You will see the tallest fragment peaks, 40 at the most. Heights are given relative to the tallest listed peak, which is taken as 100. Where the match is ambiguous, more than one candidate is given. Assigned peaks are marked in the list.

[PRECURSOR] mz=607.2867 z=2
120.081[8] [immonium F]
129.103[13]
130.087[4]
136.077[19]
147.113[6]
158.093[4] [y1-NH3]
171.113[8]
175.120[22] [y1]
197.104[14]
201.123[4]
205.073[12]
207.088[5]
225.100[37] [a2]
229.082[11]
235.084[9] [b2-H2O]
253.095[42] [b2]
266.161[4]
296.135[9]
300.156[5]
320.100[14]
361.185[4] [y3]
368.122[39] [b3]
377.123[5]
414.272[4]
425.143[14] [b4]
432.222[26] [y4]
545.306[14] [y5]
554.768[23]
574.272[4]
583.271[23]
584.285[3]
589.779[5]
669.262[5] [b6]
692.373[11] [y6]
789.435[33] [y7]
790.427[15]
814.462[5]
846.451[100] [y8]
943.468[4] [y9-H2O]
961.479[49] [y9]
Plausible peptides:
1. [Formyl]-SHDGPFIAGER [uncertain]
2. S[Formyl]HDGPFIAGER [outside chance]
The doubt is over which residue is modified.
Measured neutral mass: 1212.559 Da

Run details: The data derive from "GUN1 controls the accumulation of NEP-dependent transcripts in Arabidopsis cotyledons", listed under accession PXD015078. Sampled organism(s): Arabidopsis thaliana. Recorded for this sample: strain: Col-0; genotype: wild type; material: seedlings (cotyledons); treatment: lincomycin; time: 6 days after sowing; extract: soluble protein fraction. Proteins were digested with trypsin. Acquired on Q Exactive.